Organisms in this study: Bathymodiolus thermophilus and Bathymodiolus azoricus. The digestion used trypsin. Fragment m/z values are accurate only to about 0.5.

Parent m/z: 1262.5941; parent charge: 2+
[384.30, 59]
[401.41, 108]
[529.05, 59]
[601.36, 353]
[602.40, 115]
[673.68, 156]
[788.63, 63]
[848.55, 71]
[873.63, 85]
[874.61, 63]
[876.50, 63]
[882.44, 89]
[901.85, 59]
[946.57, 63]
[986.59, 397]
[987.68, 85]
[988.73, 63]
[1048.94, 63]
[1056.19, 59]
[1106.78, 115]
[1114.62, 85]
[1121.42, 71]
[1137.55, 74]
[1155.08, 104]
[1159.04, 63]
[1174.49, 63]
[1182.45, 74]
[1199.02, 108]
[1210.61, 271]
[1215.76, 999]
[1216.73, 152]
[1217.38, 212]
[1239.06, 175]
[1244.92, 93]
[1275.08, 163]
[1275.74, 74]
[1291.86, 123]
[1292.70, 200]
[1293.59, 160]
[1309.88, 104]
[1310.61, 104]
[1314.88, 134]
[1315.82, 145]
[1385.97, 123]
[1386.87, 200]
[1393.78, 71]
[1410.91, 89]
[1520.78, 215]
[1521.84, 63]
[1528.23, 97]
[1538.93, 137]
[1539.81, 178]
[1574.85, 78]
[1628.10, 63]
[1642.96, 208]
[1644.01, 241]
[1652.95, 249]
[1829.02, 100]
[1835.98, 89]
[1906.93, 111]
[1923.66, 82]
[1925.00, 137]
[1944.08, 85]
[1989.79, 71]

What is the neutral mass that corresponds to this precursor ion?
From (m/z − 1.00728) × 2 we get 2523.174 Da.

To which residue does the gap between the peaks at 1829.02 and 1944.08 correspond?
A residue mass of 115.03, that of aspartate (D), matches the observed gap of 115.06.

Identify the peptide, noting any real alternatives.
1. TNYDSDSVQEAVTQLSNASLPER, probability 0.99

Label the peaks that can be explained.
y3-NH3 (384.30), y3 (401.41), y5 (601.36), y5 isotope (602.40), y8 (873.63), b8 (882.44), y9 (986.59), y9 isotope (987.68), y10 (1114.62), b10-H2O (1121.42), y21²⁺ (1155.08), b11 (1210.61), y11 (1215.76), y11 isotope (1216.73), b12-NH3 (1292.70), b12-NH3 isotope (1293.59), b12 (1309.88), y12 (1314.88), y13 (1385.97), b13-NH3 (1393.78), b13 (1410.91), b14-H2O (1520.78), b14 (1538.93), y15 (1642.96), y15 isotope (1644.01), y17 (1829.02), b17-NH3 (1835.98), b18-NH3 (1906.93), y18 (1944.08)